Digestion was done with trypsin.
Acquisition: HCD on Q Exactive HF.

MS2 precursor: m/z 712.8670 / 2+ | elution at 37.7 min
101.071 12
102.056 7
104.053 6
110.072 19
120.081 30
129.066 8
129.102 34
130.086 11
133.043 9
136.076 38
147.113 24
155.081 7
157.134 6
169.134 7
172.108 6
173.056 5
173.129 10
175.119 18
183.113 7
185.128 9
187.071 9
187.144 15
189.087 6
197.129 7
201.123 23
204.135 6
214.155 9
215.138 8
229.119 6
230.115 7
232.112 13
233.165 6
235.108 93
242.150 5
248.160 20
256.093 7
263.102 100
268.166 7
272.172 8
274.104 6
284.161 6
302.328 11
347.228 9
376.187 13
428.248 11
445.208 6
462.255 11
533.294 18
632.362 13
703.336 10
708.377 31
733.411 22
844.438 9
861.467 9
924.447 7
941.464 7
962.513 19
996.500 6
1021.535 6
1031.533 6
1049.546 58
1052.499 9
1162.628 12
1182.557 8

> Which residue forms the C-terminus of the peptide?
Lysine (K)

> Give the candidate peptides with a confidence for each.
DFISTQTVADVTK [confident]

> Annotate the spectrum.
101.07 (imm(Q)); 120.08 (imm(F)); 129.10 (y1-H2O); 130.09 (y1-NH3); 147.11 (y1); 173.13 (IS-CO internal); 183.11 (IS-H2O internal); 187.07 (AD internal); 189.09 (ST internal); 201.12 (IS internal); 230.12 (TQ internal); 235.11 (a2); 248.16 (y2); 263.10 (b2); 347.23 (y3); 376.19 (b3); 445.21 (b4-H2O); 462.26 (y4); 533.29 (y5); 632.36 (y6); 733.41 (y7); 844.44 (y8-NH3); 861.47 (y8); 962.51 (y9); 1031.53 (y10-H2O); 1049.55 (y10); 1162.63 (y11)

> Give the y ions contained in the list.
y1, y2, y3, y4, y5, y6, y7, y8, y9, y10 and y11.

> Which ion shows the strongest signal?
You are looking at b2 at m/z 263.102, which corresponds to the first 2 residues (DF), charge 1+.